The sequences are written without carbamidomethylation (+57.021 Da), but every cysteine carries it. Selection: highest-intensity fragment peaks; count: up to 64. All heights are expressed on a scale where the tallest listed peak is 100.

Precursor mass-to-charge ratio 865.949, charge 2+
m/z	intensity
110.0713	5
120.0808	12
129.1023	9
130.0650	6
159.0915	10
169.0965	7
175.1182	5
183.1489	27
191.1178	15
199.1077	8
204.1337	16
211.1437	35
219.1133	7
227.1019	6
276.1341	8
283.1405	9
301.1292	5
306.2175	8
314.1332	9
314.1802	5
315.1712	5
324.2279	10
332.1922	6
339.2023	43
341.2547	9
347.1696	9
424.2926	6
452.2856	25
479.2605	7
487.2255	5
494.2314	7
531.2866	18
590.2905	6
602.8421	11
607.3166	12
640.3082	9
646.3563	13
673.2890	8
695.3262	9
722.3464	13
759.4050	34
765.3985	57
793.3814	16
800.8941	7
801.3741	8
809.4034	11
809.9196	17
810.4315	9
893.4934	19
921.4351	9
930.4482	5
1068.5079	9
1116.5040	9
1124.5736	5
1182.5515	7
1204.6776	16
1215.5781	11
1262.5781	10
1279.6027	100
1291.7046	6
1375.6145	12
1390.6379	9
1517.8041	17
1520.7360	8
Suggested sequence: IPLQPNFQADQFQGK
Certainty: 99%
Modifications: none | Elemental formula: C79H119N21O23 | Monoisotopic mass: 1729.8788 Da | Matched intensity: 58% | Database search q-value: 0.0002 | Precursor neutral mass: 1729.883 Da | Residues the ladder does not order: G14-K15
Annotation:
110.0713	5	?
120.0808	12	Imm-F
129.1023	9	y1-H2O
130.0650	6	?
159.0915	10	?
169.0965	7	?
175.1182	5	?
183.1489	27	a2
191.1178	15	?
199.1077	8	?
204.1337	16	y2
211.1437	35	b2
219.1133	7	?
227.1019	6	?
276.1341	8	internal FQ
283.1405	9	?
301.1292	5	?
306.2175	8	b3-H2O
314.1332	9	?
314.1802	5	y3-H2O
315.1712	5	?
324.2279	10	b3
332.1922	6	y3
339.2023	43	internal PLQ
341.2547	9	?
347.1696	9	internal FQA
424.2926	6	a4
452.2856	25	b4
479.2605	7	y4
487.2255	5	internal QPNF
494.2314	7	?
531.2866	18	?
590.2905	6	y5-NH3
602.8421	11	?
607.3166	12	y5
640.3082	9	y11++
646.3563	13	b6-NH3
673.2890	8	internal PNFQAD
695.3262	9	y12-H2O++
722.3464	13	y6
759.4050	34	?
765.3985	57	?
793.3814	16	y7
800.8941	7	y14-NH3++
801.3741	8	?
809.4034	11	y14++
809.9196	17	?
810.4315	9	?
893.4934	19	?
921.4351	9	y8
930.4482	5	?
1068.5079	9	y9
1116.5040	9	?
1124.5736	5	b10
1182.5515	7	y10
1204.6776	16	?
1215.5781	11	?
1262.5781	10	y11-NH3
1279.6027	100	y11
1291.7046	6	?
1375.6145	12	?
1390.6379	9	y12-NH3
1517.8041	17	?
1520.7360	8	y13

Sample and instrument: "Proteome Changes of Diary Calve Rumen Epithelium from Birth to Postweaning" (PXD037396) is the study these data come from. Source organism: Bos taurus. Conditions of this sample: strain: Holstein; material: rumen epithelium. The proteins underwent trypsin digestion. MS instrument: Q Exactive HF | fragmentation: HCD.